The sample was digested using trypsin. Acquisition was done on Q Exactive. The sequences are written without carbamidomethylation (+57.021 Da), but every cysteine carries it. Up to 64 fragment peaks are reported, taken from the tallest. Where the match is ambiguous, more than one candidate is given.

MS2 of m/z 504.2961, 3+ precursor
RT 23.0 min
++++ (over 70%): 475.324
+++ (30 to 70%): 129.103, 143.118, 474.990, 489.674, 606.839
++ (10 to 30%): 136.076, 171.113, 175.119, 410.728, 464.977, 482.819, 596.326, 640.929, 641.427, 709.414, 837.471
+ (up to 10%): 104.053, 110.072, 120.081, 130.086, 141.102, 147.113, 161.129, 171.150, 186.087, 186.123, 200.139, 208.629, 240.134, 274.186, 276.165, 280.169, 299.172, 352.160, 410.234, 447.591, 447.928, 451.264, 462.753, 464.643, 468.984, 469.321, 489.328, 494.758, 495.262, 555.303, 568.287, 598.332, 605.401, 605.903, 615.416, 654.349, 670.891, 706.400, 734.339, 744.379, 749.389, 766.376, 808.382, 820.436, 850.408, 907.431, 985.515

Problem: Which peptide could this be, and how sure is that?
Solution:
1. VAKPVDKVDDRIR (prob. 0.99)

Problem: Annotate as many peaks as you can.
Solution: {"606.84": "y10^2", "143.12": "a2", "175.12": "y1", "171.11": "b2", "451.26": "y7^2", "280.17": "y4^2", "670.89": "y11^2", "598.33": "y10-NH3^2", "706.40": "y12^2", "141.10": "b3-H2O^2", "447.93": "y11^3 M+1", "447.59": "y11^3"}